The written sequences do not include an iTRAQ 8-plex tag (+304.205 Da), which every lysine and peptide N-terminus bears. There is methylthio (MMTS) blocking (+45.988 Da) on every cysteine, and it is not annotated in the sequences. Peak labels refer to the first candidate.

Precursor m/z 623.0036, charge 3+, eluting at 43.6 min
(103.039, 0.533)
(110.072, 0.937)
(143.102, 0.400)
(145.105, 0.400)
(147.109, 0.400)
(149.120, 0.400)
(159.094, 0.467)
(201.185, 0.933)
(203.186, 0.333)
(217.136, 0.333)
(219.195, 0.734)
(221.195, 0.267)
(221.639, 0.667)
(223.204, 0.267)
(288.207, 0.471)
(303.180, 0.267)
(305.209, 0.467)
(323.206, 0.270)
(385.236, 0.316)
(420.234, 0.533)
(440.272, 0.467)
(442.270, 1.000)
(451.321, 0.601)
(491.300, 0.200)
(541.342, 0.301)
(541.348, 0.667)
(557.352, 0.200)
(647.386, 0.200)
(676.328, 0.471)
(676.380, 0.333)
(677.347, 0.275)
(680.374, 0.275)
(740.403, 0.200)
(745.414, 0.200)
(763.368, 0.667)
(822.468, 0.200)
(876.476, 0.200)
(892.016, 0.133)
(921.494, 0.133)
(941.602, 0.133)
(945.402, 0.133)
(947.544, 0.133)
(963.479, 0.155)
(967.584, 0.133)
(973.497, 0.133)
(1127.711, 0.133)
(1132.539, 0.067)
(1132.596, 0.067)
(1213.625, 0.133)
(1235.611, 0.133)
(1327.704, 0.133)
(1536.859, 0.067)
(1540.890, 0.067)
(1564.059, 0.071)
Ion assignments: 110.072 is Imm-H | 221.639 is b1^2 | 303.180 is y2 | 305.209 is whole tag | 442.270 is b1 | 541.342 is b2 | 676.328 is y5 | 763.368 is y6 | 963.479 is y8
Best candidate: HVISYSLSPFEQR (confidence 98%)
Modifications: only the fixed ones | Precursor mass error: -2.8 ppm | Bonds covered: 6 of 12 | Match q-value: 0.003 | Protein: Cytochrome b-c1 complex subunit 8 (UQCRQ, O14949) | Residues: 13-25 | Protein's organism: Homo sapiens | Observed mass: 1865.989 Da | Residues the ladder does not order: I3-Y5, S6-L7, P9-E11, Q12-R13

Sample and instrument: The analysed material came from Homo sapiens. The sample: strain: Calu-3; material: cells. The protein sample was treated with trypsin for digestion. The mass spectrometer used for acquisition was TripleTOF 5600.